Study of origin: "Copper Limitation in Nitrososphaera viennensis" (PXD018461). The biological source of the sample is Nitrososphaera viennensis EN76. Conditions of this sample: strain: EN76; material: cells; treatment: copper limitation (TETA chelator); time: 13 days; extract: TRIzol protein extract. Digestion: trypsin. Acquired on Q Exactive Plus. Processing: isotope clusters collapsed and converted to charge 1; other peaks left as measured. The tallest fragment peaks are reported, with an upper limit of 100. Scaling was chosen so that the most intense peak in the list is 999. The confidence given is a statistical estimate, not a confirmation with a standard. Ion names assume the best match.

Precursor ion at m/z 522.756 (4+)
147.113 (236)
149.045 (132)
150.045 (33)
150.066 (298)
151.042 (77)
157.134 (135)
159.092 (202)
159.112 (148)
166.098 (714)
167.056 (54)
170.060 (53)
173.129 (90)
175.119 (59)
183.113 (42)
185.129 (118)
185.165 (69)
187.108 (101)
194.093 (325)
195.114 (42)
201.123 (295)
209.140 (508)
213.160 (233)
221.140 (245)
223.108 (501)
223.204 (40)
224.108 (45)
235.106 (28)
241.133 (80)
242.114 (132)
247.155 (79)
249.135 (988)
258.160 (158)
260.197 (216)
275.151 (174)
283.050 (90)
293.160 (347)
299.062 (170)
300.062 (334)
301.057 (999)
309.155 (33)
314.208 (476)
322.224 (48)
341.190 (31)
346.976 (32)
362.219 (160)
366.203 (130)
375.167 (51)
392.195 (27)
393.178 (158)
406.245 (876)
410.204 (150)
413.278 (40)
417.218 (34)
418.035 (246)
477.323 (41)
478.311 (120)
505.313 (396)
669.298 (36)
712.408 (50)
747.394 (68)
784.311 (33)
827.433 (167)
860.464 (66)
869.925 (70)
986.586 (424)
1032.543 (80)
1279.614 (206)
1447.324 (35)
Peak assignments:
* 147.113 = y1 +K
* 260.197 = y2 +L
* 478.311 = y4 +AF
* 712.408 = y6 +YA
* 827.433 = y7 +D
* 869.925 = y15++
* 187.108 = b2 +VS
* 159.112 = a2
Plausible peptides:
  VSYDGRPENDKDYAAFLK [0.90]
Modified residues: none
Elemental formula: C93H138N24O31
Intensity explained: 9%
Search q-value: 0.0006
Source protein: Putative CRISPR-associated protein Cas7 (cas7-2, A0A060HTS9)
Protein's organism: Nitrososphaera viennensis